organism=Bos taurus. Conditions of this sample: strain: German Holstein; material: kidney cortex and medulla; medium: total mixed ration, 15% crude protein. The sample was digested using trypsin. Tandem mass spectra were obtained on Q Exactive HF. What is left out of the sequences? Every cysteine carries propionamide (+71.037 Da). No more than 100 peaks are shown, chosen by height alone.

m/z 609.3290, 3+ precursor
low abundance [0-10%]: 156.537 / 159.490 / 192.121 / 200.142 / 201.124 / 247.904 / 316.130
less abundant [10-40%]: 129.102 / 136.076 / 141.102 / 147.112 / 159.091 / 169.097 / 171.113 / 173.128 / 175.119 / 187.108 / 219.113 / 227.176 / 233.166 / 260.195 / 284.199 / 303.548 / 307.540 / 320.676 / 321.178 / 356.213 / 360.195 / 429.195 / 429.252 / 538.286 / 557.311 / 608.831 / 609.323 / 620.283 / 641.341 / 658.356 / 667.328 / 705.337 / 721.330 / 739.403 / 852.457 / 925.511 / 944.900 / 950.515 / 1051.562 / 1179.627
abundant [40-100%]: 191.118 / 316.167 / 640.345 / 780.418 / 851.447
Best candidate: AFPAFLQTVALEDYLK (99%)
Chemical formula: C88H132N18O24; Theoretical neutral mass: 1824.9662 Da; Backbone bonds with an ion: 11 of 15; Source protein: NADH dehydrogenase (ubiquinone) complex I, assembly factor 6 (NDUFAF6, A7YVD7); Organism: Bos taurus; Order not fixed by the main ion series: A1-F2, A4-L6, D13-Y14
Ions assigned: y1-H2O at 129.102 | imm(Y) at 136.076 | int PA-CO at 141.102 | y1 at 147.112 | int PA at 169.097 | int VA at 171.113 | int TV-CO at 173.128 | a2 at 191.118 | a2 isotope at 192.121 | int TV at 201.124 | b2 at 219.113 | y2 at 260.195 | b3 at 316.167 | int ALED at 429.195 | int PAFL at 429.252 | y4 at 538.286 | int PAFLQ at 557.311 | int PAFLQT at 658.356 | y5 at 667.328 | y6 at 780.418 | y7 at 851.447 | y7 isotope at 852.457 | y8 at 950.515 | y9 at 1051.562 | y10 at 1179.627